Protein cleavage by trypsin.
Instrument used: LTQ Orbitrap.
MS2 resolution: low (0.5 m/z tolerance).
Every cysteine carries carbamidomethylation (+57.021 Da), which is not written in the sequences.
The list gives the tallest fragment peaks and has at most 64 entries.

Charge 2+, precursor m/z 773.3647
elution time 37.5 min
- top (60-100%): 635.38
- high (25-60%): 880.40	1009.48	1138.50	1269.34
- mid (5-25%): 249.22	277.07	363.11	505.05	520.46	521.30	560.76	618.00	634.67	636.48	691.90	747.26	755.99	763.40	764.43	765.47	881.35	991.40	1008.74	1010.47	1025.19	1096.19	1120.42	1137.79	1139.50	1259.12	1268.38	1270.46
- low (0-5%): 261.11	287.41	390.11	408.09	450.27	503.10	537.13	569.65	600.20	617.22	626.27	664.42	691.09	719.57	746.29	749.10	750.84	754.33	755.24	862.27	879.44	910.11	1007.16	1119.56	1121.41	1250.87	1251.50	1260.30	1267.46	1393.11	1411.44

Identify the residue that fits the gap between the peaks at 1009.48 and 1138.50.
The gap amounts to 129.02; the matching residue is glutamate (E) at residue mass 129.04.

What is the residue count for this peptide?
It contains 12 residues.

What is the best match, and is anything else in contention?
YLMEEDEDAYK[Label:13C(6)]K[Label:13C(6)], very strong, 99%

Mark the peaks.
m/z 249.22: a2
m/z 277.07: b2
m/z 390.11: b3-18
m/z 408.09: b3
m/z 450.27: y3
m/z 521.30: y4
m/z 537.13: b4
m/z 635.38: y10^2
m/z 691.90: y11^2
m/z 747.26: y6-18
m/z 763.40: b6-18
m/z 764.43: precursor-18^2
m/z 880.40: y7
m/z 881.35: y7 isotope
m/z 991.40: y8-18
m/z 1009.48: y8
m/z 1010.47: y8 isotope
m/z 1025.19: b8
m/z 1120.42: y9-18
m/z 1138.50: y9
m/z 1139.50: y9 isotope
m/z 1251.50: y10-18
m/z 1269.34: y10
m/z 1270.46: y10 isotope

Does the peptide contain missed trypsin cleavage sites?
No missed cleavages.

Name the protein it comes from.
Large ribosomal subunit protein uL18 (Rpl5, P47962), residues 210 to 221.